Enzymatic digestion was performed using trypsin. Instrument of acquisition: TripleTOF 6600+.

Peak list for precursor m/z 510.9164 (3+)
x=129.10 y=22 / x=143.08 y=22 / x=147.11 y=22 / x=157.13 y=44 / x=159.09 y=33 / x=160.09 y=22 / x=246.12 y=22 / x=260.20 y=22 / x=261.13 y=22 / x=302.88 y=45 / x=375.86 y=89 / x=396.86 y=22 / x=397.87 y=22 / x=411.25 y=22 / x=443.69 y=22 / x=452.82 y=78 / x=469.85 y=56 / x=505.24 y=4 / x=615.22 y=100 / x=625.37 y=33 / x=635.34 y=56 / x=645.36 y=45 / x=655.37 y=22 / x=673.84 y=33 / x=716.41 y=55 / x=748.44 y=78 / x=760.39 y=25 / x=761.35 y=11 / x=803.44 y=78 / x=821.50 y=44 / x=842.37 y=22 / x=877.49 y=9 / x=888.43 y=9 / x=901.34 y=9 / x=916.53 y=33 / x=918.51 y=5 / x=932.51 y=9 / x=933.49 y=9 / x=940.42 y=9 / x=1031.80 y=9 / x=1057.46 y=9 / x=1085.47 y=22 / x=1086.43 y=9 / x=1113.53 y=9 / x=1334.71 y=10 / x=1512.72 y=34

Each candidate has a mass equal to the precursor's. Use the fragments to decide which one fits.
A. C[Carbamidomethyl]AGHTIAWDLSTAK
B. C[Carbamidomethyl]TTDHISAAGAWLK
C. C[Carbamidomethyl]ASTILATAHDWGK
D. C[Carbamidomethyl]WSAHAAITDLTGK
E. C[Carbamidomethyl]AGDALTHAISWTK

Answer B: C[Carbamidomethyl]TTDHISAAGAWLK. b and y ions matched in the spectrum: 1 for A, 10 for B, 2 for C, 1 for D and 1 for E.

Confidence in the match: 0.99
Explained peaks:
m/z 147.11: y1
m/z 260.20: y2
m/z 645.36: y6
m/z 716.41: y7
m/z 803.44: y8
m/z 916.53: y9
m/z 635.34: y12^2
m/z 615.22: b5
m/z 443.69: b8^2
m/z 1085.47: b11
m/z 505.24: precursor-17^3